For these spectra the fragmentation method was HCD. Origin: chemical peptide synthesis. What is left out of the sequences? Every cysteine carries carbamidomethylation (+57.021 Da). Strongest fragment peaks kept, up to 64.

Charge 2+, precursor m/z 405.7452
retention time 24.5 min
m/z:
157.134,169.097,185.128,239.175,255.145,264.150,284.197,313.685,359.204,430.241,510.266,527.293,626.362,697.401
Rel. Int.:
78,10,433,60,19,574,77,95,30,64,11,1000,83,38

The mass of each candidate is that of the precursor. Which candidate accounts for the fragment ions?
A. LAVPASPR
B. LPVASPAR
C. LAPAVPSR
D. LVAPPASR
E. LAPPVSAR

The answer is A.

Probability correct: 0.99
What each peak is: a2 at 157.134, PA internal at 169.097, b2 at 185.128, y2-17 at 255.145, y5(2+) at 264.150, b3 at 284.197, y6(2+) at 313.685, y3 at 359.204, y4 at 430.241, y5-17 at 510.266, y5 at 527.293, y6 at 626.362, y7 at 697.401